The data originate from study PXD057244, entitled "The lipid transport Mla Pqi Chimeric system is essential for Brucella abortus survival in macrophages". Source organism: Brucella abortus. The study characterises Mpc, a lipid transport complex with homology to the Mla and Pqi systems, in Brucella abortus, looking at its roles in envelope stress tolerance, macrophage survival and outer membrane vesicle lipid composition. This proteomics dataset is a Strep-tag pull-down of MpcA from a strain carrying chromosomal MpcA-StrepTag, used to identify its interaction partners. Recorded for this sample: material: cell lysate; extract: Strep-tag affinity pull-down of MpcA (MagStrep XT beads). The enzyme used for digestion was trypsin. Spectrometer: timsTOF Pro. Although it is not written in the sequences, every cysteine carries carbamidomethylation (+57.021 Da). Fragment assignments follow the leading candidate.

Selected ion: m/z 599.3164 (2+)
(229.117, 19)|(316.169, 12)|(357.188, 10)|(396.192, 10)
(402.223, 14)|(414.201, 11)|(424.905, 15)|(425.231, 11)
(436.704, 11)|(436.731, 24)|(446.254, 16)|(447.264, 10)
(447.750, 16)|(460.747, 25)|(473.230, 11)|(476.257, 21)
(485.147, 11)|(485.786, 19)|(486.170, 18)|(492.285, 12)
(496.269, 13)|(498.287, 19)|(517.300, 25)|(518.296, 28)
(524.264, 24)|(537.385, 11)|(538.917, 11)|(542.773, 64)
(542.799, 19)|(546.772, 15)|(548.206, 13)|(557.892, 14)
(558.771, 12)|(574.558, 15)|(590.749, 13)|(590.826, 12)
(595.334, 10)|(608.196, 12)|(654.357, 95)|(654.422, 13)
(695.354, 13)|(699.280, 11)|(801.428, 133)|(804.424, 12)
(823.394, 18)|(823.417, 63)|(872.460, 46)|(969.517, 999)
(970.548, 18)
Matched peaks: b2 = 229.117, b8-H2O^2+ = 396.192, y8^2+ = 436.731, y4 = 446.254, y9-H2O^2+ = 476.257, y5 = 517.300, y10^2+ = 542.773, y6 = 654.357, y7 = 801.428, y8 = 872.460, y9 = 969.517
Ranked matches:
1) IDPAFHAGIEK (confident)
Modified residues: none
Chemical formula: C55H84N14O16
Error: -0.6 ppm
Matched intensity: 71%
Backbone bonds with an ion: 7 of 10
Precursor neutral mass: 1196.618 Da
Order not fixed by the main ion series: G8-K11